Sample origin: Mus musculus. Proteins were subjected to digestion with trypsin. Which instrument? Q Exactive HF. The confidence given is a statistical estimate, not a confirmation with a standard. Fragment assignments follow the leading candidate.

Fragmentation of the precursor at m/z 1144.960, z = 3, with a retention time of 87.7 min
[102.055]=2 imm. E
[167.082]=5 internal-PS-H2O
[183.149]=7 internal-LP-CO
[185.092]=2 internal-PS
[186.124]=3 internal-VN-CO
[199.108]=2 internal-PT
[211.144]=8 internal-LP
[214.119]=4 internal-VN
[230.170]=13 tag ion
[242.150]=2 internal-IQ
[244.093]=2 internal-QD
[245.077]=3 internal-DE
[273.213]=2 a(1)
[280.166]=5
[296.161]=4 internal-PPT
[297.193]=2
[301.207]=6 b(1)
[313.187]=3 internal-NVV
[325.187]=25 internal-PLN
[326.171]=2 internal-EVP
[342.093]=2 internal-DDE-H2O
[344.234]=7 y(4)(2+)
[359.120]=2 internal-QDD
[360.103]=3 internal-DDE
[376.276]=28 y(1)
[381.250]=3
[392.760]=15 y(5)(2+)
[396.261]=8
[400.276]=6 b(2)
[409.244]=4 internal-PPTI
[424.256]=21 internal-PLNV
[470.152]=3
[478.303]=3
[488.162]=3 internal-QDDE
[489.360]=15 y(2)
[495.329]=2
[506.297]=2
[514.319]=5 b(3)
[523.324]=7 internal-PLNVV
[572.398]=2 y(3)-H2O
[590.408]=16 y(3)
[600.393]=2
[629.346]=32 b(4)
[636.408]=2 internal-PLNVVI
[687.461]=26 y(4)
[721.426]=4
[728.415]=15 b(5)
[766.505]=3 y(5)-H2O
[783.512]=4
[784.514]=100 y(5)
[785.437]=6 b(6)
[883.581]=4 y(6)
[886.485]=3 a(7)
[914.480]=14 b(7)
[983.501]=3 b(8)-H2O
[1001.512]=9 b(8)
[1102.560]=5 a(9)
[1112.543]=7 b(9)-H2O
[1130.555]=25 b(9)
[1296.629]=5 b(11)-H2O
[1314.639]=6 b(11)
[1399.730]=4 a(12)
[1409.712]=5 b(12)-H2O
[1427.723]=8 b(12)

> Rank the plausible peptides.
1. (tmt)-AVNDVGESEPSLPLNVVIQDDEVPPTIK(tmt) (very high)